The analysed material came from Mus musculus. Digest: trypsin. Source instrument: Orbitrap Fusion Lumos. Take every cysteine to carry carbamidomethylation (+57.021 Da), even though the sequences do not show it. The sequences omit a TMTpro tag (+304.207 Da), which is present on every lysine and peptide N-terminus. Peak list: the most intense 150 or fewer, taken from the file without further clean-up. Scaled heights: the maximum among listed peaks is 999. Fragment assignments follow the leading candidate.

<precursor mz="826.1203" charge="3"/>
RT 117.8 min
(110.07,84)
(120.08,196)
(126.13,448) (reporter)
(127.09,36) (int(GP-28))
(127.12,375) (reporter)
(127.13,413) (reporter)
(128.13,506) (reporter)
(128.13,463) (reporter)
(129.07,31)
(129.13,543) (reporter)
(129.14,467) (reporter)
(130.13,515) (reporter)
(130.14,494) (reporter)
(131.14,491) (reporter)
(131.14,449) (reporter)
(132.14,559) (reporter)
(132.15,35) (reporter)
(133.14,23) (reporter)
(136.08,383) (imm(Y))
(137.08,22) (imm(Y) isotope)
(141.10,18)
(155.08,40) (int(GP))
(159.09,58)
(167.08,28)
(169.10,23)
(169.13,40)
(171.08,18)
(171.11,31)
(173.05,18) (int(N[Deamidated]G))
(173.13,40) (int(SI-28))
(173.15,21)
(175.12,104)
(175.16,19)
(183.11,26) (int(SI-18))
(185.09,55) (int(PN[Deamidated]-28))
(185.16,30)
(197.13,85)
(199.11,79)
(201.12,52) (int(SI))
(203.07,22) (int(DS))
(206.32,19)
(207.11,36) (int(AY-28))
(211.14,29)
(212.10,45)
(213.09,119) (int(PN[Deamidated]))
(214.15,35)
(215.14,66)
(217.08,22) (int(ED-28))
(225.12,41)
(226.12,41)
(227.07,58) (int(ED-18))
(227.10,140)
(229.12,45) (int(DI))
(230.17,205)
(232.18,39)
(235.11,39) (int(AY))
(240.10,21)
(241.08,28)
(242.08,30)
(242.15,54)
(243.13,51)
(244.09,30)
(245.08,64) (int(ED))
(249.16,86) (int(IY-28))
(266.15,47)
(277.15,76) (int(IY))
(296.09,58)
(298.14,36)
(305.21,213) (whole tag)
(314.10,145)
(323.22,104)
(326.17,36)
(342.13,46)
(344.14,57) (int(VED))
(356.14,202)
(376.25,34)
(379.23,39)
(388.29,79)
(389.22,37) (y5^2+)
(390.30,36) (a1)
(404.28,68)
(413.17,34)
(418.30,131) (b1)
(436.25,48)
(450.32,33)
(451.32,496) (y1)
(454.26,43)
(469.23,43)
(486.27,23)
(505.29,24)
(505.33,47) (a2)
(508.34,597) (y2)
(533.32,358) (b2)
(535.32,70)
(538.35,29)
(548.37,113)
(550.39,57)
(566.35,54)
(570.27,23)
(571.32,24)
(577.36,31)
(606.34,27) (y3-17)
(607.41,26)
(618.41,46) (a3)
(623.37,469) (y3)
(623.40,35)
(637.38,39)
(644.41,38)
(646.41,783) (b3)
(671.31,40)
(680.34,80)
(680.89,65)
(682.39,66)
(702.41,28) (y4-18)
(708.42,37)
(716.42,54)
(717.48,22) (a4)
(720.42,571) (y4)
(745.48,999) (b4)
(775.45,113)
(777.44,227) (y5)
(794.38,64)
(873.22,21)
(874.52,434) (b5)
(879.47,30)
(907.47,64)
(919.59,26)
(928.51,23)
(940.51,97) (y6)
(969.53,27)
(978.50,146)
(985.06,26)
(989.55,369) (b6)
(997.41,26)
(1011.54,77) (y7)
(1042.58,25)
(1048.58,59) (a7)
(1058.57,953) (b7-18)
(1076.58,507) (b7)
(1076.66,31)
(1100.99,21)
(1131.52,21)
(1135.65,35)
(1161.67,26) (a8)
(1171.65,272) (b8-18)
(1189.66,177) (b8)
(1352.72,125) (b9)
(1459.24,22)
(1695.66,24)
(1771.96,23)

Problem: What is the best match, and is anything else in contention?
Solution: LDIVEDSIYIAYGPN[Deamidated]GK - 99%

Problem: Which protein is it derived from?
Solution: RNA-binding protein 12 (Rbm12, Q8R4X3), residues 453 to 469 (other genes whose proteins hold it: 2).

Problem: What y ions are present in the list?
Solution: y1, y2, y3, y4, y5, y6 and y7.

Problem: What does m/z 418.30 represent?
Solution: You are looking at b1 at m/z 418.30, which corresponds to the first residue (L), charge 1+.

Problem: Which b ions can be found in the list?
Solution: b1, b2, b3, b4, b5, b6, b7, b8 and b9.